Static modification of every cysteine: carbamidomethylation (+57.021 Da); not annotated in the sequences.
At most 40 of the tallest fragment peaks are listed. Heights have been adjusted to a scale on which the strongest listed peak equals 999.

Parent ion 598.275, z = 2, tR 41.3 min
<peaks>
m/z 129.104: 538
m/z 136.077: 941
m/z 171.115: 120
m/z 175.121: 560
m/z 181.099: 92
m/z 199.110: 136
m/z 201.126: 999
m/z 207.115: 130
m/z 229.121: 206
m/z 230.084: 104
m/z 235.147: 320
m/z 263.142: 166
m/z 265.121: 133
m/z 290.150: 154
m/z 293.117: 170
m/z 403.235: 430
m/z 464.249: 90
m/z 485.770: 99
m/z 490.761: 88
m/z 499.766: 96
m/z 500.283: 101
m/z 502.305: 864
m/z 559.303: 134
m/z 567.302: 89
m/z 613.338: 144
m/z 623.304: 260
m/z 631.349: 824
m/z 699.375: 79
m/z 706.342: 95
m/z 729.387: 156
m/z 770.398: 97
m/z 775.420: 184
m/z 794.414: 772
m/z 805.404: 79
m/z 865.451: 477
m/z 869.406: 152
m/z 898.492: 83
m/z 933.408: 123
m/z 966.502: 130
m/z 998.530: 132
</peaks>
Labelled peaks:
* 175.12 = y1
* 623.30 = y5
* 933.41 = y7
* 263.14 = b2
* 235.15 = a2
* 136.08 = imm Y
First choice: VYYM(ox)GPM(ox)FR (fairly high, 90%)
Mods: oxidation on M4 and oxidation on M7 | Calculated monoisotopic mass: 1194.5202 Da

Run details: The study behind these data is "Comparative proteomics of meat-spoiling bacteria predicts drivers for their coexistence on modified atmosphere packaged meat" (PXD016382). Protease for the digest: trypsin. The instrument in this experiment was Q Exactive HF-X; ions were fragmented by HCD.